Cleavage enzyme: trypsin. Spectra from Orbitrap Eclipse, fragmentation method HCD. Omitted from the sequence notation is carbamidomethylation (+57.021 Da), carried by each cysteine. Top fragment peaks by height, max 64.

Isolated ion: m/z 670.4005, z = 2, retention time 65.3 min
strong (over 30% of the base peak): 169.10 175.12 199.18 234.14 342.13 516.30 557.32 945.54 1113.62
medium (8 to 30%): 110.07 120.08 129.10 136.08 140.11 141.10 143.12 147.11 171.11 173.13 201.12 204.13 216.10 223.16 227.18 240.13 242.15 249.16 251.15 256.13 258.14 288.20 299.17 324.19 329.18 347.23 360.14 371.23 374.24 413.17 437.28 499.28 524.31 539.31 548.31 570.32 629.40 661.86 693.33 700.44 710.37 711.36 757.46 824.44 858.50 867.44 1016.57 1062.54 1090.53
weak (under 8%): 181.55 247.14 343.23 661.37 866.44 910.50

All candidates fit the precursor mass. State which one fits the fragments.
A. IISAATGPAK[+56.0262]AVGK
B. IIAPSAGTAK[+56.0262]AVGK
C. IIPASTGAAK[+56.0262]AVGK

C
Matching the b and y ions to the spectrum gives 7 for A, 9 for B and 12 for C.

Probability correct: 0.90
Fragment matches:
y1-18: 129.10
y1: 147.11
a2: 199.18
y2: 204.13
b2: 227.18
internal PAS: 256.13
y4: 374.24
y12-18(2+): 548.31
y12(2+): 557.32
y6: 629.40
y7: 700.44
y8: 757.46
y9: 858.50
y10: 945.54
y11: 1016.57
y12: 1113.62